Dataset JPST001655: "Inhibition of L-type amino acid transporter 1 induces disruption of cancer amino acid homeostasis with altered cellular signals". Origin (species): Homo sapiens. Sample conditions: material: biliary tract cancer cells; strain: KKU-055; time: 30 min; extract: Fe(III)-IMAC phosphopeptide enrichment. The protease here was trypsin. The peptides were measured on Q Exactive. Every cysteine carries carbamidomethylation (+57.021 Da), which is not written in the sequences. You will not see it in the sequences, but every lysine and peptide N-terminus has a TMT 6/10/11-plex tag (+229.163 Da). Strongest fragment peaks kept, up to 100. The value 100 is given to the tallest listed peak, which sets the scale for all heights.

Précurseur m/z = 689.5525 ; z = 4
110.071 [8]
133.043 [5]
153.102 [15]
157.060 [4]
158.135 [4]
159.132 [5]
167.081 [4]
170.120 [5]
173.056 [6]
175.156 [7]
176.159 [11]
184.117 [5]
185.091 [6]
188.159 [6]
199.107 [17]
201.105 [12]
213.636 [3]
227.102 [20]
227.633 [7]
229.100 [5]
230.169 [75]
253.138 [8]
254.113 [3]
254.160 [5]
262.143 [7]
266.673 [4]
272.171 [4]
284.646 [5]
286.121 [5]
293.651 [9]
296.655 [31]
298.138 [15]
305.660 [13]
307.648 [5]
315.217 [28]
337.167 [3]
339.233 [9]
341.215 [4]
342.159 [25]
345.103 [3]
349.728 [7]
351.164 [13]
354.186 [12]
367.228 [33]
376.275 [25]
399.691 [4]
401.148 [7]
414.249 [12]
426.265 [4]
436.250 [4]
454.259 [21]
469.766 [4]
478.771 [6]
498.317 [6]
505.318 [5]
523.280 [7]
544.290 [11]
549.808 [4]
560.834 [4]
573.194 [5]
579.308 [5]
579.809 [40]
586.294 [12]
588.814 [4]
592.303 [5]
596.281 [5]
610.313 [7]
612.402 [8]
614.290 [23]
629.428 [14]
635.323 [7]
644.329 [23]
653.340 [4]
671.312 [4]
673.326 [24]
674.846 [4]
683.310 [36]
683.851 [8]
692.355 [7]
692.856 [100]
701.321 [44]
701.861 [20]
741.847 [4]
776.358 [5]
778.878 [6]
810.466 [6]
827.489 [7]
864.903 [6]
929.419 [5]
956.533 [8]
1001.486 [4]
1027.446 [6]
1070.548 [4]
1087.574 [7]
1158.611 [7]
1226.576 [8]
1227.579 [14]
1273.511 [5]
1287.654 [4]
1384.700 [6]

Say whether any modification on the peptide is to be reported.
Yes. Modification list: phosphorylation on S17.

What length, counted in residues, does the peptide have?
A total of 20 residues.

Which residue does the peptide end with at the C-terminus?
K (lysine).

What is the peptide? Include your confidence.
HSCSPMGDGDPEAMEES(ph)PRK
Conf.: very strong, 99%

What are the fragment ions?
110.071 imm. H | 133.043 imm. C(cam) | 167.081 SP-H2O internal | 173.056 GD internal | 184.117 b1^2 | 185.091 SP internal | 199.107 PE-CO internal | 201.105 PM-CO internal | 227.102 PE internal | 227.633 b2^2 | 229.100 PM internal | 230.169 cleaved tag | 254.160 PR internal | 286.121 PMG internal | 298.138 PEA internal | 307.648 b3^2 | 315.217 y3^2 | 339.233 a1 | 342.159 b4-H2O^2 | 345.103 GDGD internal | 349.728 y4-H3PO4^2 | 351.164 b4^2 | 367.228 b1 | 376.275 y1 | 399.691 b5^2 | 401.148 PMGD internal | 414.249 y5-H3PO4^2 | 426.265 a2 | 436.250 b2-H2O | 454.259 b2 | 478.771 y6-H3PO4^2 | 544.290 y7-H3PO4^2 | 573.194 PMGDGD internal | 579.809 y8-H3PO4^2 | 586.294 a3 | 596.281 b3-H2O | 612.402 y3-NH3 | 614.290 b3 | 629.428 y3 | 644.329 y9-H3PO4^2 | 673.326 a4 | 683.310 b4-H2O | 692.856 y10-H3PO4^2 | 701.321 b4 | 741.847 y10^2 | 778.878 y12-H3PO4^2 | 827.489 y5-H3PO4 | 864.903 y14-H3PO4^2 | 929.419 b6 | 956.533 y6-H3PO4 | 1087.574 y7-H3PO4 | 1158.611 y8-H3PO4 | 1273.511 b10 | 1287.654 y9-H3PO4 | 1384.700 y10-H3PO4

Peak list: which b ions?
b1, b2, b3, b4, b5, b6 and b10.

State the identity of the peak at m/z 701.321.
At m/z 701.321: b4, corresponding to the first 4 residues (HSCS), charge 1+.

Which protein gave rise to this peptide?
Ubiquitin carboxyl-terminal hydrolase 36 (USP36, Q9P275), residues 936 to 955.